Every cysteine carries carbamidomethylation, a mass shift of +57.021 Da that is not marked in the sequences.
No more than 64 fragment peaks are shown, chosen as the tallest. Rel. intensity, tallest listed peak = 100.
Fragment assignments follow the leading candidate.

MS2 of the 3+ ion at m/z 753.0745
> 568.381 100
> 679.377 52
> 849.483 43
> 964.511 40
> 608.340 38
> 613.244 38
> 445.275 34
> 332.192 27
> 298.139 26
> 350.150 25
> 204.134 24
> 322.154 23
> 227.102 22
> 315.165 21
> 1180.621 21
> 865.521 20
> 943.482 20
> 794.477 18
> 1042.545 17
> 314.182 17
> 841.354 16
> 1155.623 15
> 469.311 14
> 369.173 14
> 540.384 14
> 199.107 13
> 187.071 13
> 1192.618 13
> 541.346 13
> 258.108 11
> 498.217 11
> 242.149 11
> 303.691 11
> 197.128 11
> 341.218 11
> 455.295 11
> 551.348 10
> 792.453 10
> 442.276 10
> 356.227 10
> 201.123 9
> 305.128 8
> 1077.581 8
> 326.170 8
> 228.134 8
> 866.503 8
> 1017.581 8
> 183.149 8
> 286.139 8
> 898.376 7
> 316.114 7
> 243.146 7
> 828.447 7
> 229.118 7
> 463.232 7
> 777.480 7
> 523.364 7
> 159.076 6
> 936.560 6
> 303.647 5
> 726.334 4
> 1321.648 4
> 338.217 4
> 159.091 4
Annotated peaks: 197.13 is int(VP), 199.11 is int(PE-CO), 201.12 is int(DL-CO), 204.13 is y2+, 227.10 is int(PE), 228.13 is int(NI), 229.12 is int(DL), 242.15 is int(LQ), 243.15 is b2+, 286.14 is int(LDG), 298.14 is int(PEA), 314.18 is y3-H2O+, 315.17 is y3-NH3+, 316.11 is int(AED), 326.17 is int(VPE), 332.19 is y3+, 338.22 is b3-H2O+, 341.22 is int(NIL), 356.23 is b3+, 445.28 is y4+, 469.31 is b4+, 498.22 is int(PEAAE), 540.38 is a5+, 551.35 is b5-NH3+, 568.38 is b5+, 608.34 is y5+, 613.24 is int(PEAAED), 679.38 is y6+, 792.45 is y7+, 794.48 is b7+, 849.48 is y8+, 865.52 is b8+, 936.56 is b9+, 964.51 is y9+, 1077.58 is y10+, 1180.62 is b11+, 1192.62 is y11+, 1321.65 is y12+
Proposed sequence: KNILVPEAAEDLDGLAYLQGK (99%)
Mods: none | Monoisotopic mass: 2256.2002 Da | Explained intensity: 72% | Bonds covered: 17 of 20 | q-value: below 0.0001 | From protein: Glucose-6-phosphate isomerase (pgi, Q9X670) | Position in protein: 337-357 | Taxon: Streptococcus mutans | Precursor neutral mass: 2256.202 Da | Order not fixed by the main ion series: K1-N2, P6-E7, G20-K21
Probable co-eluting peptide: WYIVDATDVPLGR [z=2] - 350.15 is b2+, 442.28 is y4+, 463.23 is b3+, 541.35 is y5+, 943.48 is y9+, 1042.55 is y10+

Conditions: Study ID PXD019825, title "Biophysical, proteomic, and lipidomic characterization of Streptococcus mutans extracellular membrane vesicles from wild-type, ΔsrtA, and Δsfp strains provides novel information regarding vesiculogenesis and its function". The sample was prepared from Streptococcus mutans serotype C. Conditions of this sample: material: cytoplasmic membrane; medium: Terleckyj defined medium; genotype: wild type. Digested with trypsin. The measurements were made on Q Exactive HF.